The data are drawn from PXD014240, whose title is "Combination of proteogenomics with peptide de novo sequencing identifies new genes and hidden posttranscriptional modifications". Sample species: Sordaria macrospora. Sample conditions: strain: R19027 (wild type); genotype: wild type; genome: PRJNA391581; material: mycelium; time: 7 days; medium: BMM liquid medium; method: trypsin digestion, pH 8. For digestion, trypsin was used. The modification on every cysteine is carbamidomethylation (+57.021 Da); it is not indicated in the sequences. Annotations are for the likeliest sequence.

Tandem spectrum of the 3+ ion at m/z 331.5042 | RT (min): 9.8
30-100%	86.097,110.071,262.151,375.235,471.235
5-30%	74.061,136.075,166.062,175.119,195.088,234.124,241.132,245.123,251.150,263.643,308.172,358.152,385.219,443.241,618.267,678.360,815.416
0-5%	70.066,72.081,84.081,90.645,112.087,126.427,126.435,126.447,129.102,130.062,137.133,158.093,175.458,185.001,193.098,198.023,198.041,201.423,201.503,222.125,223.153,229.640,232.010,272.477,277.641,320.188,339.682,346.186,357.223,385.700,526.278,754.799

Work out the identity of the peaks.
86.097 imm. L/I, 110.071 imm. H, 112.087 imm. R-NH3, 136.075 imm. Y, 158.093 y1-NH3+, 175.119 y1+, 195.088 internal-HG, 223.153 a2+, 245.123 y2-NH3+, 251.150 b2+, 262.151 y2+, 308.172 b3+, 357.223 y3-H2O+, 358.152 internal-HGY, 375.235 y3+, 443.241 a4+, 471.235 b4+, 618.267 b5+, 678.360 y6-CH4SO+, 815.416 y7-CH4SO+

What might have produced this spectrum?
1) IHGYM(+15.99)ISR - 0.99

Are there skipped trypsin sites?
Zero missed sites.

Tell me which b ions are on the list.
b2, b3, b4 and b5.

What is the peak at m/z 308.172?
Assignment for m/z 308.172: b3+, i.e. the first 3 residues (IHG), charge 1+.